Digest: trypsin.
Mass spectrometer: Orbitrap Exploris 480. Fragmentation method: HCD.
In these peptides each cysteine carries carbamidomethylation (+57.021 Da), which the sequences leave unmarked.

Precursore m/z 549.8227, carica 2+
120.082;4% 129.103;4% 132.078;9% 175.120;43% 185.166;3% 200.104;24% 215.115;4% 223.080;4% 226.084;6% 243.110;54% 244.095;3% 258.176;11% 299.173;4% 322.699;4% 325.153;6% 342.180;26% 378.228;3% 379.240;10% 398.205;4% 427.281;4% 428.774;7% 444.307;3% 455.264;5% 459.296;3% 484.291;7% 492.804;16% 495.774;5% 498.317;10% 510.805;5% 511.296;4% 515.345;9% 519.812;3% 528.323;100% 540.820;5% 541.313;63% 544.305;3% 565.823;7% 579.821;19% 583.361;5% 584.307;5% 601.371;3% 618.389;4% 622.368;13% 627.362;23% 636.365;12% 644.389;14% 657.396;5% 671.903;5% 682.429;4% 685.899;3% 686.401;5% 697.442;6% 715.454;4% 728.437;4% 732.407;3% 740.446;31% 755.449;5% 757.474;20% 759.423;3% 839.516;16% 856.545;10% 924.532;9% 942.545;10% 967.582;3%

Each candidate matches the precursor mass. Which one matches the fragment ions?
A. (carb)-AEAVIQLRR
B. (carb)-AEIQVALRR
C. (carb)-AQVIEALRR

C. b and y ions with a match: 5 for A, 8 for B and 16 for C.

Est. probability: 85%
What each peak is: 175.120: y1; 444.307: y3; 515.345: y4; 258.176: y4(2+); 644.389: y5; 322.699: y5(2+); 757.474: y6; 379.240: y6(2+); 856.545: y7; 428.774: y7(2+); 492.804: y8(2+); 243.110: b2; 342.180: b3; 455.264: b4; 584.307: b5; 924.532: b8; 427.281: y3-NH3; 498.317: y4-NH3; 627.362: y5-NH3; 740.446: y6-NH3; 839.516: y7-NH3; 967.582: y8-NH3; 484.291: y8-NH3(2+); 226.084: b2-NH3; 325.153: b3-NH3; 215.115: a2; 540.820: precursor-H2O(2+); 541.313: precursor-NH3(2+)